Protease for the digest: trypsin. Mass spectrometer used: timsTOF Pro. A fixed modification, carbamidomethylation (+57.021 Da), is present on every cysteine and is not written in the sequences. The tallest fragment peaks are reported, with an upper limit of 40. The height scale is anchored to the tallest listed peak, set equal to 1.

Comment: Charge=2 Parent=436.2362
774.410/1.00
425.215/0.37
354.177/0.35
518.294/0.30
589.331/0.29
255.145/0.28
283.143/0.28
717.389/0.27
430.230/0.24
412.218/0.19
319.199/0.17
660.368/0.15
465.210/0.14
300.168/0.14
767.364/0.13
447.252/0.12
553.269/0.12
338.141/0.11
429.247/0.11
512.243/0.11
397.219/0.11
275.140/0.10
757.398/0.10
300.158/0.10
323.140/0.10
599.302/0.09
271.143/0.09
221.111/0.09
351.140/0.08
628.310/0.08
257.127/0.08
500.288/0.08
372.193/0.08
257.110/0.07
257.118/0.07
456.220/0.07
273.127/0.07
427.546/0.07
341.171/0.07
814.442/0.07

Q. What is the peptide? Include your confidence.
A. {"PGGAAAQTAK": "99%"}

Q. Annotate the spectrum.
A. y3+ = 319.199 | y4+ = 447.252 | y5+ = 518.294 | y6+ = 589.331 | y7+ = 660.368 | y8+ = 717.389 | y9+ = 774.410 | b4+ = 283.143 | b5+ = 354.177 | b6+ = 425.215 | b7+ = 553.269 | y4-H2O+ = 429.247 | y4-NH3+ = 430.230 | y5-H2O+ = 500.288 | a4+ = 255.145 | a6+ = 397.219